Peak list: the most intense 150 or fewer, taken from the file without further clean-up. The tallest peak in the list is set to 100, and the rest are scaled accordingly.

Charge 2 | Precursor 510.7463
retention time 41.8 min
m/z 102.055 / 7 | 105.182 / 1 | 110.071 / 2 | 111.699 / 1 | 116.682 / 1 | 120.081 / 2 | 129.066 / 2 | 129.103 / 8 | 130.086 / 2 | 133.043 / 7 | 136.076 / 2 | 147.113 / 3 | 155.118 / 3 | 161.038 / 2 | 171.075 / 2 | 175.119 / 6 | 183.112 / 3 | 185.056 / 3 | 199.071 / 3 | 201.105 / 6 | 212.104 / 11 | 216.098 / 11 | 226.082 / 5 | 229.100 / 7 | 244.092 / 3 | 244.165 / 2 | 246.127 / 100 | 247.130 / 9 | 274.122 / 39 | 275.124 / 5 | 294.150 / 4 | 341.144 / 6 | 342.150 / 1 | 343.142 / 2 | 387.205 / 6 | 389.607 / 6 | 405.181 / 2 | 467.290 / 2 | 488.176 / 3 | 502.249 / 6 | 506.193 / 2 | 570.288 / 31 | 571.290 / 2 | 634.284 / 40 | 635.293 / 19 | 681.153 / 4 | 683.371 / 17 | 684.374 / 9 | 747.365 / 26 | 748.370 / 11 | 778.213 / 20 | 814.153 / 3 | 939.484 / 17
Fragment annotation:
147.113 y1
294.150 y2
634.284 y5
747.365 y6
274.122 b2
387.205 b3
129.103 y1-H2O
130.086 y1-NH3
405.181 y3-H2O
570.288 y5-CH4SO
683.371 y6-CH4SO
133.043 a1
246.127 a2
212.104 internal PN
216.098 internal NE-CO
226.082 internal NE-H2O
244.092 internal NE
341.144 internal PNE
488.176 internal PNEM(ox)
102.055 Imm-E
247.130 a2 13C
275.124 b2 13C
342.150 internal PNE 13C
571.290 y5-CH4SO 13C
635.293 y5 13C
684.374 y6-CH4SO 13C
748.370 y6 13C
Proposed sequence: C(cam)IIPNEM(ox)K, confident, 98%
Mods: carbamidomethylation on C1 and oxidation on M7
Chemical formula: C42H73N11O14S2
Mass error: +0.1 ppm
Matched intensity: 78%
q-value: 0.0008
Observed mass: 1019.478 Da
Stretches of unproven order: C1-I2, P4-E6

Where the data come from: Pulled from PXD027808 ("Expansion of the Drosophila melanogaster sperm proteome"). Sample from Drosophila melanogaster. Enzymatic digestion was performed using trypsin. Run on Q Exactive.